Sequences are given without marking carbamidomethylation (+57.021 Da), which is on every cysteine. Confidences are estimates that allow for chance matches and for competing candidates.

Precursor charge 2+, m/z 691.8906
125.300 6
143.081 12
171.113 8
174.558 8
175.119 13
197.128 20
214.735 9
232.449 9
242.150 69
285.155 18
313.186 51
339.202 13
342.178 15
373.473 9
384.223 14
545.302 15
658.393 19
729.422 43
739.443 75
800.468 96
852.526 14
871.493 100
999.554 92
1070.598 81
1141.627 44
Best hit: AAVAAQAAALEQLR - 0.99
PTMs: none | Precursor mass error: -0.8 ppm | Share of listed intensity explained: 79% | Bonds covered: 10 of 13 | Source protein: AT-rich interactive domain-containing protein 3A (ARID3A, Q99856) | Position in protein: 437-450 | Species: Homo sapiens | Measured neutral mass: 1381.767 Da | Stretches of unproven order: E11-L13
Fragment matches:
b2 143.081
internal-AV 171.113
y1 175.119
b3 242.150
b4 313.186
internal-AAQA 342.178
b5 384.223
y4 545.302
y5 658.393
y6 729.422
y7 800.468
y8 871.493
y9 999.554
y10 1070.598
y11 1141.627

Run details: Species sampled: Homo sapiens. Fragmentation: HCD.